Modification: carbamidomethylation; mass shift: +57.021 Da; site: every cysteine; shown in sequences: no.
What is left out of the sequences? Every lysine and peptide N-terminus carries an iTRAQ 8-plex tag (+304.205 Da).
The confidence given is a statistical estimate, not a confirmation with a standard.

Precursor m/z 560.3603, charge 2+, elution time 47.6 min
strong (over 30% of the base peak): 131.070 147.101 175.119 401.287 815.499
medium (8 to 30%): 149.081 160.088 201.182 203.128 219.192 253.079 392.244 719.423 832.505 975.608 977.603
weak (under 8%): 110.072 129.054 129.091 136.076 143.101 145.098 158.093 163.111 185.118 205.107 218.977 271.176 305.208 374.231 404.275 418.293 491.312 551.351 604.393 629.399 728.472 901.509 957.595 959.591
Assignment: SVIDLLR - probable
Molecular formula: C43[13C]7H90N13[15N]O14; Precursor mass error: +8.4 ppm; Bonds covered: 6 of 6; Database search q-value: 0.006; Measured neutral mass: 1118.706 Da; Order not fixed by the main ion series: none
What each peak is: 158.093 = y1-17, 175.119 = y1, 271.176 = y2-17, 392.244 = b1, 401.287 = y3, 491.312 = b2, 551.351 = prec-18^2+, 604.393 = b3, 629.399 = y5, 719.423 = b4, 728.472 = y6, 832.505 = b5

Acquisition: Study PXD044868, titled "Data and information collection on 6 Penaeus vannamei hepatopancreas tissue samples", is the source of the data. organism=Penaeus vannamei. Sample conditions: material: hepatopancreas; treatment: white spot syndrome virus infection; time: 12 h post infection. Protein digestion was performed with trypsin. The data come from Q Exactive HF.